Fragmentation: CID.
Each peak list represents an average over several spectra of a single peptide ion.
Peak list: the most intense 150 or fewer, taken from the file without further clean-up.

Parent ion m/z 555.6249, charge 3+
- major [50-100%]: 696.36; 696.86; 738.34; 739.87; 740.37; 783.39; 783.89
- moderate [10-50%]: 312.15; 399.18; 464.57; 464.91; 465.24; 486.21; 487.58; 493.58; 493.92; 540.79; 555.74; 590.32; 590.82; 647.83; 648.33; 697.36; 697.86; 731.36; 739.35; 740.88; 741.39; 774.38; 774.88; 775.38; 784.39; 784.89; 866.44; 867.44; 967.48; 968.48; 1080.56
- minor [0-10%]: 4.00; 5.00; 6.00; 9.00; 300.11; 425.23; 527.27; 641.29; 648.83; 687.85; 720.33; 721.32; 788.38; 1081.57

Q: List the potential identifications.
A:
- VSSPDVITKPDANHGK	99%

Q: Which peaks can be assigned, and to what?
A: 300.11 internal SPD, 312.15 y6-H2O++, 399.18 internal SPDV, 425.23 internal PDVI, 464.57 y13+++, 464.91 y13+++ M+1, 465.24 y13+++ M+2, 486.21 b5+, 493.58 y14+++, 493.92 y14+++ M+1, 540.79 y10++, 590.32 y11++, 590.82 y11++ M+1, 641.29 y6+, 647.83 y12++, 648.33 y12++ M+1, 648.83 y12++ M+2, 696.36 y13++, 696.86 y13++ M+1, 697.36 y13++ M+2, 697.86 y13++ M+3, 720.33 y7-H2O+, 731.36 b14++, 738.34 y7+, 739.35 y7+ M+1, 739.87 y14++, 740.37 y14++ M+1, 740.88 y14++ M+2, 741.39 y14++ M+3, 774.38 y15-H2O++, 774.88 y15-NH3++, 775.38 y15-NH3++ M+1, 783.39 y15++, 783.89 y15++ M+1, 784.39 y15++ M+2, 784.89 y15++ M+3, 866.44 y8+, 867.44 y8+ M+1, 967.48 y9+, 968.48 y9+ M+1, 1080.56 y10+, 1081.57 y10+ M+1